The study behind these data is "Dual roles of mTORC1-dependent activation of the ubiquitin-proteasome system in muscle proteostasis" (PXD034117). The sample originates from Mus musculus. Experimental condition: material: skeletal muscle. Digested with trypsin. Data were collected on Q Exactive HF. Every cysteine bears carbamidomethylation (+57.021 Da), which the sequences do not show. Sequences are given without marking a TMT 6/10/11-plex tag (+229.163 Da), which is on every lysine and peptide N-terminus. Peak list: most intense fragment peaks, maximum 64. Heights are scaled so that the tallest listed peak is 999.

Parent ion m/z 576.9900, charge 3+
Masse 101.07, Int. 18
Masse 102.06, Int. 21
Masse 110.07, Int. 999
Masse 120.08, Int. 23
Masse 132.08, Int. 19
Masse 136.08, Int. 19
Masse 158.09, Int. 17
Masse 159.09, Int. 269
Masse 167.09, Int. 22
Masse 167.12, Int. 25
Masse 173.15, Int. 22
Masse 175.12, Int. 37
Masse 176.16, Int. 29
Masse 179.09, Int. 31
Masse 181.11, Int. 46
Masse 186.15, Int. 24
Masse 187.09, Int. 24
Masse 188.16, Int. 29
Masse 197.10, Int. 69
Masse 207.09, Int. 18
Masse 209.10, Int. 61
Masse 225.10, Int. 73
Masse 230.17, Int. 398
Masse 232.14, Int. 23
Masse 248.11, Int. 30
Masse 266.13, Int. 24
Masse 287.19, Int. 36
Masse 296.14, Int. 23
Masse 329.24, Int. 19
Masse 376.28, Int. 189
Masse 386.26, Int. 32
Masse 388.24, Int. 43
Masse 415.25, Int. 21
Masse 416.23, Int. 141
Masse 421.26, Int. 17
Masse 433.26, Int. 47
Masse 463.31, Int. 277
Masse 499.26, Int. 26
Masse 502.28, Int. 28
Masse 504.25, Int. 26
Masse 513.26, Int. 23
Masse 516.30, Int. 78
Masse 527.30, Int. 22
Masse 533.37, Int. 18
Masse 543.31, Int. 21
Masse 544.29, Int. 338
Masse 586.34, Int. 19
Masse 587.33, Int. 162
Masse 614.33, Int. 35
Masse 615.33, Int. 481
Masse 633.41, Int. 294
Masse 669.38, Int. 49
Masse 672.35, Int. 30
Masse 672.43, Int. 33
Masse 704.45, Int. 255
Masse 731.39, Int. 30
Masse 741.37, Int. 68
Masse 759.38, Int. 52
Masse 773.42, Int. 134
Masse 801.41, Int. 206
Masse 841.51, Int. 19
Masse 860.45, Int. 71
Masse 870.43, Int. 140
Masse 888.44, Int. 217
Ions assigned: 101.07 = imm Q; 102.06 = imm E; 110.07 = imm H; 159.09 = imm W; 181.11 = internal HA-CO; 197.10 = internal SH-CO; 207.09 = internal SH-H2O; 209.10 = internal HA; 225.10 = internal SH; 230.17 = intact tag; 266.13 = internal HAG; 287.19 = b1; 296.14 = internal SHA; 376.28 = y1; 388.24 = a2; 416.23 = b2; 421.26 = y6++; 463.31 = y2; 504.25 = b7-H2O++; 513.26 = b7++; 516.30 = a3; 544.29 = b3; 587.33 = a4; 615.33 = b4; 633.41 = y4; 704.45 = y5; 773.42 = a5; 801.41 = b5; 841.51 = y6; 860.45 = a6; 870.43 = b6-H2O; 888.44 = b6
Top candidate: GEQAWSHAGISK - high, 99%
Mods: only the fixed ones; Formula: C71[13C]8H123N19[15N]2O22; Calculated monoisotopic mass: 1727.9361 Da; Precursor error: +7.0 ppm; Intensity explained: 85%; Bond coverage: 10 of 11; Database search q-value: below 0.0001; Measured neutral mass: 1727.948 Da; Order not fixed by the main ion series: G9-I10